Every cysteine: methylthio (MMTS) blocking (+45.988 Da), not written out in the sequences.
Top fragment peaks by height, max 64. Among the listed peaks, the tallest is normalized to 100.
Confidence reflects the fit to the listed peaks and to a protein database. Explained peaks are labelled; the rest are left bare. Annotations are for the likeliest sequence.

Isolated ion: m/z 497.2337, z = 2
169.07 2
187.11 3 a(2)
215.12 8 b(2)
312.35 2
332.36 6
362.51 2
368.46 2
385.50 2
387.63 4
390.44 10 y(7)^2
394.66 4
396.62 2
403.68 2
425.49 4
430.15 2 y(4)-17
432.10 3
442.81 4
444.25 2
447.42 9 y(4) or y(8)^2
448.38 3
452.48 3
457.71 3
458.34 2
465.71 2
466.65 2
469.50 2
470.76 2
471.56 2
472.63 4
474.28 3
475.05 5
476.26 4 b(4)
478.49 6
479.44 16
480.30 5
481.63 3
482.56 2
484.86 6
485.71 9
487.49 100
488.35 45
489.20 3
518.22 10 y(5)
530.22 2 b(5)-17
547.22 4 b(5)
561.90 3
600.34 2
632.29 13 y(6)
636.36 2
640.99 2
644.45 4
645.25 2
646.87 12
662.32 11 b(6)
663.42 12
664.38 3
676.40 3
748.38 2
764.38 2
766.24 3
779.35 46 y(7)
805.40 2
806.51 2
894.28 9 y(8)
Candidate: VDFNADANK
Certainty: 99%
Molecular formula: C42H64N12O16
Theoretical neutral mass: 992.4563 Da
Share of listed intensity explained: 29%
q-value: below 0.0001
Measured neutral mass: 992.453 Da
Residues the ladder does not order: A7-K9

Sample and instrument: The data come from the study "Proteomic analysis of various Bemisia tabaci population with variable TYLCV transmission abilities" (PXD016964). organism=Bemisia tabaci. Sample conditions: material: whole adult insects; medium: cotton seedlings. Cleaved with trypsin. Instrument = LTQ Orbitrap Velos. Fragment m/z values are accurate only to about 0.5.